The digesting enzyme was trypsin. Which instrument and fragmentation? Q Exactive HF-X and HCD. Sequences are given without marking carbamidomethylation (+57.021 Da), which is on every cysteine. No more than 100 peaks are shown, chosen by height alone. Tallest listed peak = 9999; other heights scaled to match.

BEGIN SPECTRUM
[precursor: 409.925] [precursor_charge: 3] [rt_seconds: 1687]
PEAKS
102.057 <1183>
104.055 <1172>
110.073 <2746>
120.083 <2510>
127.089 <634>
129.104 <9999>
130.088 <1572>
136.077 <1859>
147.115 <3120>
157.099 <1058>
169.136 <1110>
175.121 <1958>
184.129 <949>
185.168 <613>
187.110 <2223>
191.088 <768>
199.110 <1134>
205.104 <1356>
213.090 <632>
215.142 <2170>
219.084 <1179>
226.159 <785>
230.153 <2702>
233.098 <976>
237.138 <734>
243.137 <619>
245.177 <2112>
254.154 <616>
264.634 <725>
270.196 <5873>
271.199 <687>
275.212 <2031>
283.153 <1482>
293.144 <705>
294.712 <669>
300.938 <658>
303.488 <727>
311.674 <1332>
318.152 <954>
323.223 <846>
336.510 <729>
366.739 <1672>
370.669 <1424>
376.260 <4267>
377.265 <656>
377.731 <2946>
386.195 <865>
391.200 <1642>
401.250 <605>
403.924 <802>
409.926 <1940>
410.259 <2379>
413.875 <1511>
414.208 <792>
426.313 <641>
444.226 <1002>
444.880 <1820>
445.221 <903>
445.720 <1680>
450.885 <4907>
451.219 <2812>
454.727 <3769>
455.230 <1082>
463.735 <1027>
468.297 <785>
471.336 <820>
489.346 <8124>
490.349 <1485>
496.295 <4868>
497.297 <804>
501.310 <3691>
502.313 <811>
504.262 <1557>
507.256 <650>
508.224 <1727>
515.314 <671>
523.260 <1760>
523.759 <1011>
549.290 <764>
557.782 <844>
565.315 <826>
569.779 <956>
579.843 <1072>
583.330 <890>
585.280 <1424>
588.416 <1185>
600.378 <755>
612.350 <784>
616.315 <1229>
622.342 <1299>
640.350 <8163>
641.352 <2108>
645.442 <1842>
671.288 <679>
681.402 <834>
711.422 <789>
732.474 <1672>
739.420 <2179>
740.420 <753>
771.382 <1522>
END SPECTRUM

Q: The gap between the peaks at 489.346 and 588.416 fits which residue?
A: A gap of 99.070 fits valine (V), residue mass 99.068.

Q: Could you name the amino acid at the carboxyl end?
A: Lysine, symbol K.

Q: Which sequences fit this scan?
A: RLPESGVITKK [99%]

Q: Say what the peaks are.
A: 102.057 (immonium E), 127.089 (b2-NH3 2+), 129.104 (y1-H2O), 130.088 (y1-NH3), 147.115 (y1), 175.121 (b3-H2O 2+), 184.129 (b3 2+), 245.177 (y4 2+), 270.196 (b2), 271.199 (b2 M+1), 275.212 (y2), 294.712 (y5 2+), 311.674 (b6-H2O 2+), 323.223 (y6 2+), 366.739 (y7 2+), 376.260 (y3), 377.265 (y3 M+1), 403.924 (parent-H2O 3+), 409.926 (parent 3+), 410.259 (parent 3+ M+1), 468.297 (a4), 471.336 (y4-H2O), 489.346 (y4), 490.349 (y4 M+1), 496.295 (b4), 497.297 (b4 M+1), 565.315 (b5-H2O), 583.330 (b5), 588.416 (y5), 622.342 (b6-H2O), 640.350 (b6), 641.352 (b6 M+1), 645.442 (y6), 711.422 (a7), 732.474 (y7), 739.420 (b7), 740.420 (b7 M+1)

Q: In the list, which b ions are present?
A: b2, b3, b4, b5, b6 and b7.

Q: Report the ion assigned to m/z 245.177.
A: Identity of m/z 245.177: y4 2+ - the last 4 residues (ITKK), charge 2+.

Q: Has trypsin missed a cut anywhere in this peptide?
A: 2, on the C-terminal side of R1 and K10.

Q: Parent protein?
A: Dihydroxyacetone kinase subunit DhaK (dhaK, A0AAW9KC19, Carnobacterium maltaromaticum), residues 29 to 39.